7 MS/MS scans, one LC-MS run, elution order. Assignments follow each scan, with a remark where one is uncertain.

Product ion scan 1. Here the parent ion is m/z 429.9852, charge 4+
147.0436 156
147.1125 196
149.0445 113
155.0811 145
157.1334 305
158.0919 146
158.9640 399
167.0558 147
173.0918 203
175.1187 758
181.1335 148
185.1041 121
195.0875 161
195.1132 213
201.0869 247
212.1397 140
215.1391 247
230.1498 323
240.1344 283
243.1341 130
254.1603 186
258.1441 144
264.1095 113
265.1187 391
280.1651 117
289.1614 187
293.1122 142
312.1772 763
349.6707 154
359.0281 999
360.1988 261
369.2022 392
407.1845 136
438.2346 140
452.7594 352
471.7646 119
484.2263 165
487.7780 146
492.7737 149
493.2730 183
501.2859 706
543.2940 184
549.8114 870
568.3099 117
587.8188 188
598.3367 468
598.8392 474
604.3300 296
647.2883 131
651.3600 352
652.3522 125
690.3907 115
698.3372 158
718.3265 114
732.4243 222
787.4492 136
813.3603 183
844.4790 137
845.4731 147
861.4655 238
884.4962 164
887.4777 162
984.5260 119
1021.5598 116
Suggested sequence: YETKPPPPRPLEHR
Chance of being right: 0.99
Chemical formula: C78H121N23O21; Explained intensity: 39%; Source protein: Programmed cell death protein 6 (MMYC01_203027, A0A175W7C6); Residues whose order the peaks leave open: Y1-E2, T3-K4, P8-R9, P10-E12
Assignments: y9 2+ 549.8114 | y2 312.1772 | y1 175.1187 | y8 2+ 501.2859 | y10 2+ isotope 598.8392 | y10 2+ 598.3367 | a2 265.1187 | y7 2+ 452.7594 | y5 651.3600 | y8-NH3 2+ isotope 493.2730 | y7-NH3 887.4777 | y8-NH3 2+ 492.7737 | y1-NH3 158.0919 | b2 293.1122 | y8-NH3 984.5260 | int PPRPLE 690.3907

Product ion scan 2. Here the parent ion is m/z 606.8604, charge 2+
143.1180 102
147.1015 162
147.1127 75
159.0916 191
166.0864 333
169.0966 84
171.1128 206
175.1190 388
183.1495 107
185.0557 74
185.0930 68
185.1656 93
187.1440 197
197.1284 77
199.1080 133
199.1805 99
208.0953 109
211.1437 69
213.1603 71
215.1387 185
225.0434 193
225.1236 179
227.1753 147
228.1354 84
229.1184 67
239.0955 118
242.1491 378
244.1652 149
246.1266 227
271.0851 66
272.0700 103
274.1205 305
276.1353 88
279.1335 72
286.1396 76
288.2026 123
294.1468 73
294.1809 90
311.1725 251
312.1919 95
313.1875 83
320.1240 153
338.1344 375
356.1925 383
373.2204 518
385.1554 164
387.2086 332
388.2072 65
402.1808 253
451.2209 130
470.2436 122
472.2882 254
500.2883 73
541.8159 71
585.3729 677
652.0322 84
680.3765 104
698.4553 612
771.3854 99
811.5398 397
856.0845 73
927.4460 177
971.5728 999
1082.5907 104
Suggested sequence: IQC[Carbamidomethyl]LILVPTR
Chance of being right: 0.99
Chemical formula: C54H97N15O14S; Explained intensity: 58%; Source protein: ATP-dependent RNA helicase DHH1 (MMYC01_202787, A0A175WBI9); Residues whose order the peaks leave open: I1-Q2, P8-T9
Assignments: y8 971.5728 | y5 585.3729 | y6 698.4553 | y3 373.2204 | y7 811.5398 | y1 175.1190 | y3-NH3 356.1925 | b2 242.1491 | int C[Carbamidomethyl]LI 387.2086 | int C[Carbamidomethyl]L 274.1205 | y4 472.2882 | b3 402.1808 | int C[Carbamidomethyl]L-CO 246.1266 | int PT-CO 171.1128 | b2-NH3 225.1236 | b3-NH3 385.1554 | int LI 227.1753 | int PT 199.1080 | int LI-CO 199.1805 | int LV-CO 185.1656 | int VP 197.1284 | int C[Carbamidomethyl]LIL 500.2883 | int LV 213.1603

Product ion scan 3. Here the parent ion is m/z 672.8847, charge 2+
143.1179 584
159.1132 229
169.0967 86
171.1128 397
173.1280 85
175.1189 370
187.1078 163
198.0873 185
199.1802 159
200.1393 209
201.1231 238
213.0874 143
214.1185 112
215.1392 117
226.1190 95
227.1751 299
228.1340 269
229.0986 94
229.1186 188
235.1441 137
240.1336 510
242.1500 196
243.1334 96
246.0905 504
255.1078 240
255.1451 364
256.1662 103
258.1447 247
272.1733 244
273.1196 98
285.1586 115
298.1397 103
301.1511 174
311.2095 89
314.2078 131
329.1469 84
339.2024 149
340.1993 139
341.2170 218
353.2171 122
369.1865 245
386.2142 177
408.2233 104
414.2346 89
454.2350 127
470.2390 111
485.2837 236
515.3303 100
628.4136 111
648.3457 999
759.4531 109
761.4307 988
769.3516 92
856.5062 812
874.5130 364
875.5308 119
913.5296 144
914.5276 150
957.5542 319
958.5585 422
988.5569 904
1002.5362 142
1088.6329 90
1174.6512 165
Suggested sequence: GISVNLIYVNPR
Chance of being right: 0.99
Chemical formula: C61H101N17O17; Explained intensity: 61%; Source protein: Fatty acid synthase subunit beta (MMYC01_208574, A0A175W241); Residues whose order the peaks leave open: G1-I2
Assignments: y5 648.3457 | y6 761.4307 | y8 988.5569 | a2 143.1179 | b3-H2O 240.1336 | b2 171.1128 | y1 175.1189 | y2-NH3 255.1451 | y7 874.5130 | int LI 227.1751 | int NL 228.1340 | b3 258.1447 | y3-NH3 369.1865 | y2 272.1733 | int IS 201.1231 | y4 485.2837 | int SV-CO 159.1132 | int NLI 341.2170 | int NL-CO 200.1393 | y3 386.2142 | int SVN 301.1511 | y10 1174.6512 | int SV 187.1078 | int LI-CO 199.1802 | b4-H2O 339.2024 | int VN 214.1185 | int ISVN 414.2346 | int SV-H2O 169.0967 | int IS-CO 173.1280

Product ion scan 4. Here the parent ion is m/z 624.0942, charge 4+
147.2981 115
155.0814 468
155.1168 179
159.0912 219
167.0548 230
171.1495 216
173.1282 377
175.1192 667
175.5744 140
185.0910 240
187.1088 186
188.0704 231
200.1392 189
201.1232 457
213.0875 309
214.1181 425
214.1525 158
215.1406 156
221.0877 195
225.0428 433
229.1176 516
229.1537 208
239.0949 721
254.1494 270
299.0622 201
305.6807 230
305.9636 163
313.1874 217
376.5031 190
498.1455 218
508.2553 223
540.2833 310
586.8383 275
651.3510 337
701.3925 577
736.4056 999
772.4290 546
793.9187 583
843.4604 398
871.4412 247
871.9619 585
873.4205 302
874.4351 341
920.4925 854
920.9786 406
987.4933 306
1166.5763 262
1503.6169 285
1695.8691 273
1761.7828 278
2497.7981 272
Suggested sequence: IDVVNIPGVDGLEGVKWELERR
Chance of being right: 0.90
Chemical formula: C111H181N31O34; Explained intensity: 39%; Source protein: dihydroxy-acid dehydratase (MMYC01_200388, A0A175WHF6); Residues whose order the peaks leave open: I1-D2, V3-I6, G11-L12, G14-R21
Assignments: y12 2+ 736.4056 | y16 2+ 920.4925 | y1 175.1192 | y15 2+ 871.9619 | y13 2+ 793.9187 | b2 229.1176 | a2 201.1232 | y14 2+ 843.4604 | y10 2+ 651.3510 | y9 2+ 586.8383 | int PGV 254.1494 | y6-NH3 871.4412 | W immonium 159.0912 | int VVN 313.1874

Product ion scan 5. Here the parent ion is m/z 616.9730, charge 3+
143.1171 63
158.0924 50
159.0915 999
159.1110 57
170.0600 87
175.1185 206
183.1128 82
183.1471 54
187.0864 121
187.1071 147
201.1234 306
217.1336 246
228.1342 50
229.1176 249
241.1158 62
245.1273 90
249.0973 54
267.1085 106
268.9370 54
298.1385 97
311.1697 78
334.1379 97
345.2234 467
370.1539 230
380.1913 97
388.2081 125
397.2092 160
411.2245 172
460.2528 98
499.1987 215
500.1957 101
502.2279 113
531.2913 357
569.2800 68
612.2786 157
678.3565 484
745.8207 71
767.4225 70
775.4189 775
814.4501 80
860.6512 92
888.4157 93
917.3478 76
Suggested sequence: TMHELYLWPFADAVR
Chance of being right: 0.99
Chemical formula: C87H125N21O22S; Explained intensity: 68%; Residues whose order the peaks leave open: T1-H3, Y6-L7, A13-V14
Assignments: W immonium 159.0915 | y7 775.4189 | y6 678.3565 | y3 345.2234 | y5 531.2913 | int PF-CO 217.1336 | b3 370.1539 | b4 499.1987 | y1 175.1185 | b5 612.2786 | y7 2+ 388.2081 | int PFADA 502.2279 | int HE 267.1085 | y4 460.2528 | int HEL 380.1913 | int FAD 334.1379 | b7 888.4157 | int PF 245.1273 | int HE-H2O 249.0973 | y1-NH3 158.0924

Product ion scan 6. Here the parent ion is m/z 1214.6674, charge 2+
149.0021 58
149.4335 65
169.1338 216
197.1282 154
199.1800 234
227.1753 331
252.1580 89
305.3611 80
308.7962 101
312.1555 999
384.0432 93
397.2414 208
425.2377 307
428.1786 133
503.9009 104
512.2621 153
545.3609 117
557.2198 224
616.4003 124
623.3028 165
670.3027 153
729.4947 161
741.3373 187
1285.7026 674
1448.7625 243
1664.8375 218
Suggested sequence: LLIPVDLSEYPSNEEIAATLLK
Chance of being right: 0.90
Chemical formula: C111H182N24O36; Explained intensity: 70%; Source protein: ATP citrate synthase (MMYC01_202378, A0A175W915); Residues whose order the peaks leave open: I3-L7, S8-E9, P11-E15, A18-K22
Assignments: int PVD 312.1555 | y12 1285.7026 | b2 227.1753 | int IPVD 425.2377 | y13 1448.7625 | a2 199.1800 | int PSNEE 557.2198 | y15 1664.8375 | y7 729.4947 | int PSNEEI 670.3027 | int PSNE 428.1786 | y6 616.4003 | y5 545.3609

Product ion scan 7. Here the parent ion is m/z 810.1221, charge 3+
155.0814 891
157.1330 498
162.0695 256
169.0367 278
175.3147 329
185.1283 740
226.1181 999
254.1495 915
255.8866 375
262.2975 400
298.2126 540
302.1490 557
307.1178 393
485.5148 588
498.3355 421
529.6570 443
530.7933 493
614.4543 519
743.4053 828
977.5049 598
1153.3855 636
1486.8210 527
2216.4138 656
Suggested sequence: ALIAVLPGFLVDEISFPQTQAAK
Chance of being right: 0.60
Also possible: other, 0.40
Assignments: y7 743.4053 | b2 185.1283 | y9 977.5049 | int PGF 302.1490 | b3 298.2126 | a2 157.1330

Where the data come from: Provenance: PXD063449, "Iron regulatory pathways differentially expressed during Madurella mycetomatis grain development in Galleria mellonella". Derived from Madurella mycetomatis. Recorded for this sample: strain: MM55; material: mycelia; treatment: iron limitation; time: 7 days; medium: iron-deplete yeast nitrogen base with glucose and glutamine, pH 6.5; extract: SDS lysate, FASP tryptic digest. enzyme=trypsin. Instrument and fragmentation method: Q Exactive, HCD.